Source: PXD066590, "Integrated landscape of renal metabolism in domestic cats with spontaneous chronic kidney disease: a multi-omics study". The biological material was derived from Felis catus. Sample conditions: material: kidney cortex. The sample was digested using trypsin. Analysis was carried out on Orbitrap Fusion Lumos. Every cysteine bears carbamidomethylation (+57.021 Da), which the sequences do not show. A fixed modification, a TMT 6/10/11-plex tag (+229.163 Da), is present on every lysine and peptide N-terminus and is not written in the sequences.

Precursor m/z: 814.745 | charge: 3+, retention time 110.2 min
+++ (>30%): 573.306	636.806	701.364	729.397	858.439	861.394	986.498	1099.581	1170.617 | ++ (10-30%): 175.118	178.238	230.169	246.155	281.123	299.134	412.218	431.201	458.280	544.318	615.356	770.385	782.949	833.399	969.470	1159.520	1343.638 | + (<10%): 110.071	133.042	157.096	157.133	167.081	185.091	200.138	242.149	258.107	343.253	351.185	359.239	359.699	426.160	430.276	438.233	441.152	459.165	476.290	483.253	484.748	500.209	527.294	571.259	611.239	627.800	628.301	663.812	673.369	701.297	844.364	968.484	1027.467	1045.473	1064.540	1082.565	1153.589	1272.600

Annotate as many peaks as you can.
175.118 [y1] | 246.155 [y2] | 359.239 [y3] | 430.276 [y4] | 544.318 [y5] | 615.356 [y6] | 729.397 [y7] | 858.439 [y8] | 986.498 [y9] | 1099.581 [y10] | 1170.617 [y11] | 343.253 [b1] | 458.280 [b2] | 573.306 [b3] | 701.364 [b4] | 861.394 [b5] | 1045.473 [b7] | 1159.520 [b8] | 1272.600 [b9] | 1343.638 [b10] | 527.294 [y5-NH3] | 968.484 [y9-H2O] | 969.470 [y9-NH3] | 484.748 [y9-H2O++] | 1153.589 [y11-NH3] | 844.364 [b5-NH3] | 1027.467 [b7-H2O] | 673.369 [a4] | 833.399 [a5] | 157.096 [PS-CO internal] | 167.081 [PS-H2O internal] | 185.091 [PS internal] | 242.149 [IQ internal] | 258.107 [QE internal] | 281.123 [PSN-H2O internal] | 299.134 [PSN internal] | 412.218 [PSNL internal] | 459.165 [CPSN internal] | 483.253 [PSNLA internal] | 133.042 [immonium C(cam)] | 230.169 [whole tag]

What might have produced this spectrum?
IDN[Deamidated]QCPSNLAIQENANALAR
Match probability: 99%

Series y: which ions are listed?
y1, y2, y3, y4, y5, y6, y7, y8, y9, y10 and y11.

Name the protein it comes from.
Fructose-bisphosphate aldolase (ALDOB, A0ABI7WN22), residues 182 to 201.